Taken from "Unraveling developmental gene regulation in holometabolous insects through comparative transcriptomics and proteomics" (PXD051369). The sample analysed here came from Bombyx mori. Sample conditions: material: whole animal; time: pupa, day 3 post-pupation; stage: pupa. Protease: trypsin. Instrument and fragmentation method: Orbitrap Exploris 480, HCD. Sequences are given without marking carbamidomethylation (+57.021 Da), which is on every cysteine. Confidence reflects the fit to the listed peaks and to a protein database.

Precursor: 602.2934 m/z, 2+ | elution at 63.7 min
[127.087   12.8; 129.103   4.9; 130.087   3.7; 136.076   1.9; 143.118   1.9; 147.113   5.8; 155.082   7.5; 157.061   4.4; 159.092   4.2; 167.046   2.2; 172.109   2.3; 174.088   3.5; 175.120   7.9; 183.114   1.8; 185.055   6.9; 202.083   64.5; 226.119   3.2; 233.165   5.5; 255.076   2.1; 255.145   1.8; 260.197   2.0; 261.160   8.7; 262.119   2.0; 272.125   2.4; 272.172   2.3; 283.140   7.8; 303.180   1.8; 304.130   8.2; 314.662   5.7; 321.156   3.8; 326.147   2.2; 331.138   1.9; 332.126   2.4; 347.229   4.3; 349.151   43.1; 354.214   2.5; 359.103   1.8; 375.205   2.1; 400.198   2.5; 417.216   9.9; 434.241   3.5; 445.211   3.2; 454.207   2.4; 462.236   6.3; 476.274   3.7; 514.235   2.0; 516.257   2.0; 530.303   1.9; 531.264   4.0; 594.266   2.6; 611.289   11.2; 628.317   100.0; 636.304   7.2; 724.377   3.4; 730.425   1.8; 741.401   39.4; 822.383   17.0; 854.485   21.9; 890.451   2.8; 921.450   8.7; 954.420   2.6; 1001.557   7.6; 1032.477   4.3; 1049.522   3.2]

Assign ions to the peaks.
127.087: a2; 129.103: y1-H2O; 130.087: y1-NH3; 147.113: y1; 155.082: b2; 159.092: Imm-W; 255.145: a3; 260.197: y2; 283.140: b3; 347.229: y3; 476.274: y4; 516.257: y8-H2O²⁺; 636.304: y5; 822.383: y6; 921.450: y7; 1032.477: y8-NH3; 1049.522: y8

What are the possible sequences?
GPQVWCESLK (confidence 99%)

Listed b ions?
b2 and b3.

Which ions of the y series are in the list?
y1, y2, y3, y4, y5, y6, y7 and y8.

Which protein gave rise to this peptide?
Saposin-like protein (E7E2K2), residues 33 to 42.